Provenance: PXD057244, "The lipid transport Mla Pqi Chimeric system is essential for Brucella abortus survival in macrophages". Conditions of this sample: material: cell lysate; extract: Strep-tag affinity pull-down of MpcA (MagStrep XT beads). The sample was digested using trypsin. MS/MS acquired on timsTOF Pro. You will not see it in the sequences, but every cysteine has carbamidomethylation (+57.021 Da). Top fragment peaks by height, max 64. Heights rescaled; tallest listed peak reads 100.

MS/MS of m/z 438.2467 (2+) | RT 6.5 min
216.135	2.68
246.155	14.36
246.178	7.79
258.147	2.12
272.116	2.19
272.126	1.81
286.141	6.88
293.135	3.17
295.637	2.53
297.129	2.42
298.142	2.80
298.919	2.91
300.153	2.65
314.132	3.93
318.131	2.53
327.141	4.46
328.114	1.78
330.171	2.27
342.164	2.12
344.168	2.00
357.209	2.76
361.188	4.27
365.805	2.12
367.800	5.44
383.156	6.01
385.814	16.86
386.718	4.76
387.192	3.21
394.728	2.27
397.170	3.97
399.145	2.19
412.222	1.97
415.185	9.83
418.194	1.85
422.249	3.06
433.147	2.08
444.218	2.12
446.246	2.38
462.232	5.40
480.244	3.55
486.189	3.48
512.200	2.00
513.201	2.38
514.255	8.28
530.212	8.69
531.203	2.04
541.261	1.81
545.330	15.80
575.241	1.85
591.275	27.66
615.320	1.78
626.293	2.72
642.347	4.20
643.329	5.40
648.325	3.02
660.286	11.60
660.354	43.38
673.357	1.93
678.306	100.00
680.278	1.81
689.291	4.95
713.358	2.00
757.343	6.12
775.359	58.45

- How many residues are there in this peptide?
  The peptide has 8 residues.

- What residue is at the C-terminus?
  That is lysine (K).

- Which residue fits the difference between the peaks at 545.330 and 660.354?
  The difference is 115.024, which corresponds to aspartate (D), residue mass 115.027.

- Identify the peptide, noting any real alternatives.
  SKDGLEVK
P(correct): 98%

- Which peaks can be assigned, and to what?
  660.354 = y6, 545.330 = y5, 246.178 = y2, 643.329 = y6-NH3, 642.347 = y6-H2O, 314.132 = b3-NH3, 357.209 = y3-H2O, 216.135 = b2, 394.728 = y7²⁺
Probable co-eluting peptide: VPSETDAR (2+), giving 246.155 = y2, 462.232 = y4, 591.275 = y5, 678.306 = y6, 775.359 = y7